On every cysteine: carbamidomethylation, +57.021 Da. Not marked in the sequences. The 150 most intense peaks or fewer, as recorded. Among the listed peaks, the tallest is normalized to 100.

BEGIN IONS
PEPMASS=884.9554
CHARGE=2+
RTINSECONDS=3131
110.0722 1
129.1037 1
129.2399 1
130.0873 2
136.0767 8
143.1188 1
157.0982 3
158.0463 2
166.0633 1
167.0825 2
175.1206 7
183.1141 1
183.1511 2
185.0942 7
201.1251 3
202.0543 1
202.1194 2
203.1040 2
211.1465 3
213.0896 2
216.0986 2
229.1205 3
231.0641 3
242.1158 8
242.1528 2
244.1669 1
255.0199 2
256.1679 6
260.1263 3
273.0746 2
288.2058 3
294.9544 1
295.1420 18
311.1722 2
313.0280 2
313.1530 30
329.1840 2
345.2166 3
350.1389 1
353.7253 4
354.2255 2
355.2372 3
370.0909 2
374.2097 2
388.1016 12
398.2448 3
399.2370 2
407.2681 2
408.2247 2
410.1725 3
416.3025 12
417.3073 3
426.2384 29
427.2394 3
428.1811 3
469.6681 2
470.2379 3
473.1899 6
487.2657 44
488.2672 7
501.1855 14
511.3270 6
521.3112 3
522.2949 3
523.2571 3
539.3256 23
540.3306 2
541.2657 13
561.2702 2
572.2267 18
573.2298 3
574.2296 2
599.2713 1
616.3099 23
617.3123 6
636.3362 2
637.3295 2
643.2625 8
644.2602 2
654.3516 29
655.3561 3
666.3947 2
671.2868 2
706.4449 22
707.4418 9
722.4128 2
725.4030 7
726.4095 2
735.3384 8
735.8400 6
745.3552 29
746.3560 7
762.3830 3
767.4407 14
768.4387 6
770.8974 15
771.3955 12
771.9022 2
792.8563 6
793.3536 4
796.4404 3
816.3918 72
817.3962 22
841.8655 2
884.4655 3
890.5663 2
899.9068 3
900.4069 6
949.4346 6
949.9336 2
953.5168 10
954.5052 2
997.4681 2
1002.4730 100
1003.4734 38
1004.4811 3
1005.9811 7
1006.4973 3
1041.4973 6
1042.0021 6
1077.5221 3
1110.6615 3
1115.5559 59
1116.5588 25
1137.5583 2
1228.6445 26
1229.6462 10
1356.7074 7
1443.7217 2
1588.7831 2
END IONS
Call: LDPSQLLWAEEPTNR (99%)
Monoisotopic mass: 1767.8792 Da; Share of listed intensity explained: 70%; Cleavages seen: 10 of 14; Source protein: Phosphatase and actin regulator 2 (PHACTR2, O75167); Position in protein: 368-382; Taxon: Homo sapiens; Neutral mass: 1767.896 Da
Ions assigned: [(157.0982, "internal PS-CO"), (167.0825, "internal PS-H2O"), (175.1206, "y1"), (185.0942, "internal PS"), (201.1251, "a2"), (213.0896, "internal DP"), (216.0986, "internal SQ"), (229.1205, "b2"), (242.1528, "internal QL"), (295.1420, "internal PSQ-H2O"), (311.1722, "internal SQL-H2O"), (313.1530, "internal PSQ"), (329.1840, "internal SQL"), (355.2372, "internal QLL"), (426.2384, "internal PSQL"), (427.2394, "internal PSQL 13C"), (428.1811, "internal DPSQ"), (470.2379, "y4-NH3"), (487.2657, "y4"), (488.2672, "y4 13C"), (523.2571, "b5-H2O"), (539.3256, "internal PSQLL"), (540.3306, "internal PSQLL 13C"), (541.2657, "b5"), (616.3099, "y5"), (617.3123, "y5 13C"), (636.3362, "b6-H2O"), (637.3295, "b6-NH3"), (654.3516, "b6"), (655.3561, "b6 13C"), (725.4030, "internal PSQLLW"), (726.4095, "internal PSQLLW 13C"), (745.3552, "y6"), (746.3560, "y6 13C"), (762.3830, "y13-NH3^2"), (767.4407, "b7"), (768.4387, "b7 13C"), (770.8974, "y13^2"), (771.3955, "y13^2 13C"), (771.9022, "y13^2 13C2"), (816.3918, "y7"), (817.3962, "y7 13C"), (953.5168, "b8"), (1002.4730, "y8"), (1003.4734, "y8 13C"), (1004.4811, "y8 13C2"), (1115.5559, "y9"), (1116.5588, "y9 13C"), (1228.6445, "y10"), (1229.6462, "y10 13C"), (1356.7074, "y11")]

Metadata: The sample material stems from Homo sapiens. Acquired with HCD fragmentation.